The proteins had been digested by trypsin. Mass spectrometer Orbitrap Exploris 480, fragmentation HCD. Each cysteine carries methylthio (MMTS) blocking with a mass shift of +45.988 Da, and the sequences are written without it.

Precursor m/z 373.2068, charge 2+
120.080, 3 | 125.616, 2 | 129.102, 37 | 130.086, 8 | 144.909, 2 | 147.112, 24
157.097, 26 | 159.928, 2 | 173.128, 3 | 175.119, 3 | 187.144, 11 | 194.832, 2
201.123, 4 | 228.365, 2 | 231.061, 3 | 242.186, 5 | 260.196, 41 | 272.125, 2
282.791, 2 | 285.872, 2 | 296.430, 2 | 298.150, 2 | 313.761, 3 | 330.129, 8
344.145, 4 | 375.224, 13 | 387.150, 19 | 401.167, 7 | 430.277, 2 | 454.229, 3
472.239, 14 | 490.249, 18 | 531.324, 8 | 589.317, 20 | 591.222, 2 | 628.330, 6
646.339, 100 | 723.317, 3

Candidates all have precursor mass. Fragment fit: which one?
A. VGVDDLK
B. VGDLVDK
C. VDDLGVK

VGVDDLK, listed as A.

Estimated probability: 99%
Annotation: 129.10 a2; 130.09 y1-NH3; 147.11 y1; 157.10 b2; 231.06 int DD; 242.19 y2-H2O; 260.20 y2; 272.13 int GVD; 330.13 int VDD; 344.15 int DDL; 375.22 y3; 387.15 int GVDD; 472.24 y4-H2O; 490.25 y4; 589.32 y5; 628.33 y6-H2O; 646.34 y6